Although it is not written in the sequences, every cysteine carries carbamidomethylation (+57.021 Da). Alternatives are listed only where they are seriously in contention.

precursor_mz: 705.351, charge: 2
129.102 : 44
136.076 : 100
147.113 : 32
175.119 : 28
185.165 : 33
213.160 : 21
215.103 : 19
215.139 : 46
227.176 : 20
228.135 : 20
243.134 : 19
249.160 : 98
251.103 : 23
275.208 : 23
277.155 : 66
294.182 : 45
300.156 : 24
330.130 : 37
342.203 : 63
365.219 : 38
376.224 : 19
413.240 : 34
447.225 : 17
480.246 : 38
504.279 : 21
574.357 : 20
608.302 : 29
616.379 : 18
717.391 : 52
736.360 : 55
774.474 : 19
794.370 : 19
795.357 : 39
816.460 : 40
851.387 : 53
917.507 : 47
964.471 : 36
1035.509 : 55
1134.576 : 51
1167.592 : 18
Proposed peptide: VDDYTVNVTVER (0.99)
PTMs: none
Formula: C60H96N16O23
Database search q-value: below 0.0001
Species: Fusobacterium nucleatum
Observed mass: 1408.687 Da
Residues the ladder does not order: V1-D2, N7-V8, T9-E11
Assignments: [(175.119, "y1"), (504.279, "y4"), (717.391, "y6"), (816.460, "y7"), (917.507, "y8"), (215.103, "b2"), (330.130, "b3"), (136.076, "immonium Y")]
Probable second peptide in the scan: YIVALDQGTTSSR, charge 2, m/z 705.87; its peaks: b2 277.155, b3 376.224, y6 608.302, y7 736.360, y8 851.387, y9 964.471, y10 1035.509, y11 1134.576

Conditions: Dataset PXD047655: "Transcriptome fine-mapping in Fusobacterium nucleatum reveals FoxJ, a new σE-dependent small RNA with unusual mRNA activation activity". Derived from Fusobacterium nucleatum subsp. nucleatum ATCC 23726. Recorded for this sample: strain: ATCC 23726; material: cells; genome: NZ_CP028109.1. Protease for the digest: trypsin. Instrument: Orbitrap Fusion; fragmentation: HCD.